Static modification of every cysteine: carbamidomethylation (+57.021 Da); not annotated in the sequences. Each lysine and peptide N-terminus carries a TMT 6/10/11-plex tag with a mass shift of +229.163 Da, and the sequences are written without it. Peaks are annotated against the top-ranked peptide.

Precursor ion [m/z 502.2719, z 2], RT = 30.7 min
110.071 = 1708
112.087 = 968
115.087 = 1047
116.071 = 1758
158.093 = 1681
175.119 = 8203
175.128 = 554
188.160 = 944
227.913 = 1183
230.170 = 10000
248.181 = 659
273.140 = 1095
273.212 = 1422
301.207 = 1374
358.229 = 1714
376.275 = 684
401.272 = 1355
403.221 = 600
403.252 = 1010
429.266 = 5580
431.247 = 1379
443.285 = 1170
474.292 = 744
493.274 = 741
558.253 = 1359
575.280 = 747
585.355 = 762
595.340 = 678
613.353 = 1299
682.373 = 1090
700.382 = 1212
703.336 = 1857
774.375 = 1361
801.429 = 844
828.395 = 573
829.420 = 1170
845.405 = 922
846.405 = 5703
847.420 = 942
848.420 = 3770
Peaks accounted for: 230.170: intact tag, 175.119: y1, 429.266: b3, 703.336: y7, 358.229: b2, 158.093: y1-NH3, 273.212: a1, 301.207: b1, 558.253: y5-NH3, 401.272: a3, 613.353: b5, 700.382: b6, 829.420: b7, 682.373: b6-H2O, 112.087: Imm-R-NH3, 801.429: a7, 585.355: a5, 575.280: y5, 595.340: b5-H2O
Assignment: AGAPSSER
Confidence: near certain, 98%
Modified residues: only the fixed ones | Chemical formula: C38[13C]4H71N12[15N]O15 | Precursor mass error: -0.5 ppm | Backbone bonds with an ion: 6 of 7 | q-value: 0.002 | Protein match: Pleckstrin homology domain-containing family G member 2 (PLEKHG2, Q9H7P9) | Organism: Homo sapiens | Neutral mass: 1002.529 Da

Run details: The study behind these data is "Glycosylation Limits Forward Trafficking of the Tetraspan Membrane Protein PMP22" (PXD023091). organism=Homo sapiens. The sample: strain: HEK293; material: cell lysate; treatment: anti-myc co-immunoprecipitation (PMP22 bait); extract: anti-myc immunoprecipitate; method: TMT 6-plex, MudPIT LC-MS/MS. enzyme=trypsin. The peptide ions were fragmented by HCD.